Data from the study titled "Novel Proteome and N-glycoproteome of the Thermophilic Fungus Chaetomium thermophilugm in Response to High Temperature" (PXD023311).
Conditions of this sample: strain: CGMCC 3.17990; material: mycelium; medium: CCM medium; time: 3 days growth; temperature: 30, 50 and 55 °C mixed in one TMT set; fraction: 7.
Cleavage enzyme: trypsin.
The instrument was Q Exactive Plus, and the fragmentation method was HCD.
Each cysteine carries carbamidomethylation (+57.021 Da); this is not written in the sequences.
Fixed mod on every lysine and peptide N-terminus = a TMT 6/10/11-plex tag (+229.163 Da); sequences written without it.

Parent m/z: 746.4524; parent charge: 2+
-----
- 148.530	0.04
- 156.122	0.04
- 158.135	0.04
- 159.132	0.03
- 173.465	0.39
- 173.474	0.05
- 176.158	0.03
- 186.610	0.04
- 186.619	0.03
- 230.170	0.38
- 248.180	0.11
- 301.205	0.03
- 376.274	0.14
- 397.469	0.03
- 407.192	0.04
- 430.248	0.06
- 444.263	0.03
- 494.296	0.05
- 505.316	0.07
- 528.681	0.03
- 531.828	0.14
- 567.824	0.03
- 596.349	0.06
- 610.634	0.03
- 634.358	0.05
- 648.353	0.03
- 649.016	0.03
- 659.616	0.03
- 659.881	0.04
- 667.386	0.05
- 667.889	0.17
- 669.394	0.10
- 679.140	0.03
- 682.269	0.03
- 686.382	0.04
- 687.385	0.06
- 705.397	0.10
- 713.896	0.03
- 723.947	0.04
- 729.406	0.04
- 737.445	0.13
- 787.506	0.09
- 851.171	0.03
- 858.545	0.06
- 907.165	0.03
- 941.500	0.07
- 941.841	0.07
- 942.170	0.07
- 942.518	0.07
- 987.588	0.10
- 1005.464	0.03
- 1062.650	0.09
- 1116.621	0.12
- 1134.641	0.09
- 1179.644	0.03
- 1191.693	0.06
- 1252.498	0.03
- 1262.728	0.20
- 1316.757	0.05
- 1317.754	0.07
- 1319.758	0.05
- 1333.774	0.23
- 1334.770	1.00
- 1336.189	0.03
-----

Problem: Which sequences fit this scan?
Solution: AEKAEEK
ID confidence: very high
Not ruled out: nothing close

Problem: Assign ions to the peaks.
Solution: 230.170: intact tag; 301.205: b1; 376.274: y1; 430.248: b2; 494.296: b5++; 505.316: y2; 531.828: y5++; 596.349: y6++; 634.358: y3; 687.385: y4-H2O; 705.397: y4; 737.445: precursor-H2O++; 787.506: b3; 858.545: b4; 987.588: b5; 1062.650: y5; 1116.621: b6; 1191.693: y6